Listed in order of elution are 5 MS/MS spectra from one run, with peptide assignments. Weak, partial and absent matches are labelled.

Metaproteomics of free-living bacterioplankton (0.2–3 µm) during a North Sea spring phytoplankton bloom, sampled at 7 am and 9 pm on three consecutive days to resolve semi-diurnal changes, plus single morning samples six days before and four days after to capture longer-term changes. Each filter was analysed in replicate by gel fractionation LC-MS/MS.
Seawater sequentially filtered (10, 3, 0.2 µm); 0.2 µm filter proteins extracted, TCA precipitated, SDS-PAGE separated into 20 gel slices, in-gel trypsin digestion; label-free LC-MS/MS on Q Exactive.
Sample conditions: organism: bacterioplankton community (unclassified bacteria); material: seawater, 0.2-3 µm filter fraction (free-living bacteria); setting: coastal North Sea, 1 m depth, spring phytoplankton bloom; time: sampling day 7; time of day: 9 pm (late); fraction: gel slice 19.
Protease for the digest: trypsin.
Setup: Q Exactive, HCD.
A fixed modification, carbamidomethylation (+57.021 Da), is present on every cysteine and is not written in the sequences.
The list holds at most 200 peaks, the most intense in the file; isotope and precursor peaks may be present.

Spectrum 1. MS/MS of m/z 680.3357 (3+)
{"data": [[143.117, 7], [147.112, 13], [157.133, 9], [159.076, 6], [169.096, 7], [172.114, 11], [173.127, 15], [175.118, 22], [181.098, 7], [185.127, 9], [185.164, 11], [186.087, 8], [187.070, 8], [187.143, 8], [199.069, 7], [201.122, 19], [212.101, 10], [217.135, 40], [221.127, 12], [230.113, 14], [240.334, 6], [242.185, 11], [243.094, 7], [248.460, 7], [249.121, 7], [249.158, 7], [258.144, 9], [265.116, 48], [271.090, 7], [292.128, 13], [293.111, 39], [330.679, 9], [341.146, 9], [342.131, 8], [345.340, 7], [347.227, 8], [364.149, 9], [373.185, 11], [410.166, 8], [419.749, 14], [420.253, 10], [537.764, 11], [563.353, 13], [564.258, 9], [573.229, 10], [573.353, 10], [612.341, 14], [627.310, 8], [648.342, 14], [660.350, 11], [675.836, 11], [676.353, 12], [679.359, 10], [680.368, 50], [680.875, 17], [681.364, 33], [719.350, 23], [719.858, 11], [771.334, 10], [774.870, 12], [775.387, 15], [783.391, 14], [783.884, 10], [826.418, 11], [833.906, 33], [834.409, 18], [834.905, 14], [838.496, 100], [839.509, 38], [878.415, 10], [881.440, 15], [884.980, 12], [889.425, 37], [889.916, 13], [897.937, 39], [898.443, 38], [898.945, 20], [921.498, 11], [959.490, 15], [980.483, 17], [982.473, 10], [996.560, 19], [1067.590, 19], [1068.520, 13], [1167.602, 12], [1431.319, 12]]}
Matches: unassigned
Neutral mass: 2037.985 Da

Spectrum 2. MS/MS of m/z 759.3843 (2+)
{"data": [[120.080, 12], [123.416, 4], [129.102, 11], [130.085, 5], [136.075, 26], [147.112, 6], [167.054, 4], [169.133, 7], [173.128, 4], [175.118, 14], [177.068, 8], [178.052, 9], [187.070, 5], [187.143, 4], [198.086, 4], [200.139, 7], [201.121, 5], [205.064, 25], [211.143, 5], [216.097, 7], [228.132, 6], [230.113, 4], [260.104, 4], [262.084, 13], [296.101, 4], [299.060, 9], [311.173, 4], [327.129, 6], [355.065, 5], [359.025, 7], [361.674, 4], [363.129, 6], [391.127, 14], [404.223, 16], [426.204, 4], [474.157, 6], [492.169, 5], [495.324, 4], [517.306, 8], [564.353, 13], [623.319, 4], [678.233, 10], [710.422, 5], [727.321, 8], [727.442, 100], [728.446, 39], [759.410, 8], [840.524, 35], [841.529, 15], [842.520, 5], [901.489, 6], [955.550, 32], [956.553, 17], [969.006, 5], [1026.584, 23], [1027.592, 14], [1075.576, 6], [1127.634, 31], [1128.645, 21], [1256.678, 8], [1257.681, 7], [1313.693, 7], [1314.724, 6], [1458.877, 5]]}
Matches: none found
Neutral mass: 1516.754 Da

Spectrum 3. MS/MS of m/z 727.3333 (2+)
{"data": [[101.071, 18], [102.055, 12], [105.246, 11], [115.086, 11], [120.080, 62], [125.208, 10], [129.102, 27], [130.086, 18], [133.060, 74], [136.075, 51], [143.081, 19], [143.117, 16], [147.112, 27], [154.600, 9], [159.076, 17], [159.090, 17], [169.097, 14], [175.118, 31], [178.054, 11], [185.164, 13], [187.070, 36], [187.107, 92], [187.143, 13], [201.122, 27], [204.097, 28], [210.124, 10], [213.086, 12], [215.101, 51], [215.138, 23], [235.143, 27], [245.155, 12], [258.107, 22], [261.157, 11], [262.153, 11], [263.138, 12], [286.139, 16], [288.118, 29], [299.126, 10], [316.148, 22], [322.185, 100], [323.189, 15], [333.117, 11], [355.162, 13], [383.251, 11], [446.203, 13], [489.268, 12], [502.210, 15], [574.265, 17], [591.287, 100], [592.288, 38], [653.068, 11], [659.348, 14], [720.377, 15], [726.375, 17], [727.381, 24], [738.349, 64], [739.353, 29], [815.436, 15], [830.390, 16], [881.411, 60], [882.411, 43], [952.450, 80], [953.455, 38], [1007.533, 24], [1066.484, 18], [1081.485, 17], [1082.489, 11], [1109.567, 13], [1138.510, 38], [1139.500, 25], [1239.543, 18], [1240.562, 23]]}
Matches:
- DVTGEAE(+14.02)FPGDFR	90%
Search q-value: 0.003 | Neutral mass: 1452.652 Da
Peak identities: y1 +R at 175.118; y2 +F at 322.185; y5 +PGD at 591.287; y6 +F at 738.349; y7 +E(+14.02) at 881.411; y8 +A at 952.450; y9 +E at 1081.485; y10 +G at 1138.510; y11 +T at 1239.543; b2 +DV at 215.101; b3 +T at 316.148; b5 +GE at 502.210; y5-NH3 at 574.265; b4-H2O at 355.162; a2 at 187.107; internal TG at 159.076; internal GE at 187.070; internal VT at 201.122; internal GEA at 258.107; internal TGE at 288.118; immonium E at 102.055; immonium F at 120.080; y2 iso1 at 323.189; y5 iso1 at 592.288; y6 iso1 at 739.353; y7 iso1 at 882.411; y8 iso1 at 953.455; y9 iso1 at 1082.489

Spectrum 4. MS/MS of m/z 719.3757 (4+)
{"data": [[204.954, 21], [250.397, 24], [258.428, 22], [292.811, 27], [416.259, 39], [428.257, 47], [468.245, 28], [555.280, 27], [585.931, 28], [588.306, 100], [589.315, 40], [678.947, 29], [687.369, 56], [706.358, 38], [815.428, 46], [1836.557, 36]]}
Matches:
- DQIKNFGREAEVSEVGQVLSVGDGIAR as its M+1 isotope	60%
- another sequence or form	40%
Neutral mass: 2873.474 Da (M+1 peak)
Peak identities: y4 at 416.259; y6 +GD at 588.306; y7 +V at 687.369; b4-NH3 at 468.245; y6 iso1 at 589.315

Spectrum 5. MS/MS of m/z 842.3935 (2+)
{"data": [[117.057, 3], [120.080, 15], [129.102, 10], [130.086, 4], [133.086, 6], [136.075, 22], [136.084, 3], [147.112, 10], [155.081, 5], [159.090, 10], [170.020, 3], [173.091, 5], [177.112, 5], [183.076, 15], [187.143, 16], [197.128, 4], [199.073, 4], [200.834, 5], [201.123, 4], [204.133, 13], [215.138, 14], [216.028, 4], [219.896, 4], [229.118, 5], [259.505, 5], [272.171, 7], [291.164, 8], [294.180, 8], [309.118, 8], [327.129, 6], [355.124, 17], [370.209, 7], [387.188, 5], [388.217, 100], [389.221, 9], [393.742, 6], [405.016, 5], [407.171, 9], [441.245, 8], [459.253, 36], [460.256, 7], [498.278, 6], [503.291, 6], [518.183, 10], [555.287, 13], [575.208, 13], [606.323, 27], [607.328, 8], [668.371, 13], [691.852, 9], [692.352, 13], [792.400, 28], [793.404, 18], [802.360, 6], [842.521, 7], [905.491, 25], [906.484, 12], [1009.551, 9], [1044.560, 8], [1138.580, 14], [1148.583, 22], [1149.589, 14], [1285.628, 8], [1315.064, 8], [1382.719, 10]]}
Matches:
- EAGDFGWKWFAPSGK as its M+1 isotope	90%
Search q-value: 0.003 | Neutral mass: 1682.772 Da (M+1 peak)
Peak identities: y1 +K at 147.112; y2 +G at 204.133; y3 +S at 291.164; y4 +P at 388.217; y5 +A at 459.253; y6 +F at 606.323; y7 +W at 792.400; y1-H2O at 129.102; y1-NH3 at 130.086; y4-H2O at 370.209; y5-H2O at 441.245; b2-H2O at 183.076; b4-H2O at 355.124; a2 at 173.091; immonium F at 120.080; immonium W at 159.090; y4 iso1 at 389.221; y5 iso1 at 460.256; y6 iso1 at 607.328; y7 iso1 at 793.404